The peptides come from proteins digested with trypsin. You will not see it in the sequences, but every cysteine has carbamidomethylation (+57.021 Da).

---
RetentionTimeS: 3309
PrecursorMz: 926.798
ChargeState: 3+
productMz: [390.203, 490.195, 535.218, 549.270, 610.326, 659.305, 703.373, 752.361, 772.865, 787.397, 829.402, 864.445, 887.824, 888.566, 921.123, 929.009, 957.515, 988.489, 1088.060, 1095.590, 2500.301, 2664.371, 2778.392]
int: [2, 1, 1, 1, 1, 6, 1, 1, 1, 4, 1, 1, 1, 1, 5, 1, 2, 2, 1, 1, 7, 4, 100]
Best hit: DYPNVSKENLGVGSTIFAVKPGDGSAR [90%]
Chemical formula: C121H192N34O41
Explained intensity: 89%
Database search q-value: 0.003
Measured neutral mass: 2777.372 Da
Order taken from the database: D1-Y2, P3-N4, S6-G13, S14-F17, A18-V19, P21-D23, G24-R27
Explained peaks: 390.20 is y(4), 490.20 is b(4), 659.31 is y(7), 703.37 is y(14)^2, 772.87 is b(15)-NH3^2, 787.40 is y(8), 829.40 is b(16)-NH3^2, 921.12 is parent-NH3^3, 957.52 is y(10), 1095.59 is y(22)^2, 2500.30 is y(25), 2778.39 is parent